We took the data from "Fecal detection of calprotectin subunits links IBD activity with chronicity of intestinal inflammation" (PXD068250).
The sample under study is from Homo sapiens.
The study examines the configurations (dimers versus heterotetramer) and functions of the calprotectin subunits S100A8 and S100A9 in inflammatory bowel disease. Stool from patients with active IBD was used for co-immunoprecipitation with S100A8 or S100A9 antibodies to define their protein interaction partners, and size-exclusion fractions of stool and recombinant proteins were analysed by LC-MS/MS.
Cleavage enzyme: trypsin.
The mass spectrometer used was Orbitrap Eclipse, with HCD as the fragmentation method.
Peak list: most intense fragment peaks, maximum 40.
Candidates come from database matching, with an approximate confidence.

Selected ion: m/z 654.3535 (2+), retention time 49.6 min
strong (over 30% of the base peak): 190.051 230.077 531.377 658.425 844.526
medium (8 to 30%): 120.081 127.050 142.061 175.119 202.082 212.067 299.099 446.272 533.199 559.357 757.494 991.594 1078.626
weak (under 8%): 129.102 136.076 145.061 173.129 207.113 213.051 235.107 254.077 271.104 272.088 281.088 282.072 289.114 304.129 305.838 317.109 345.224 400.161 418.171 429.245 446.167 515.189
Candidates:
1. [+57.0215]-DGSFSVVITGLR [0.50]
2. D[+57.0215]GSFSVVITGLR [0.20]
Same sequence; the site is what is uncertain.
Measured neutral mass: 1306.692 Da
Interpreted peaks under the best match:
| m/z | ion |
|---|---|
| 120.081 | immonium F |
| 145.061 | a1 |
| 175.119 | y1 |
| 202.082 | a2 |
| 207.113 | int(SF-CO) |
| 212.067 | b2-H2O |
| 230.077 | b2 |
| 235.107 | int(SF) |
| 289.114 | a3 |
| 299.099 | b3-H2O |
| 317.109 | b3 |
| 345.224 | y3 |
| 429.245 | y4-NH3 |
| 446.167 | b4-H2O |
| 446.272 | y4 |
| 533.199 | b5-H2O |
| 559.357 | y5 |
| 658.425 | y6 |
| 757.494 | y7 |
| 844.526 | y8 |
| 991.594 | y9 |
| 1078.626 | y10 |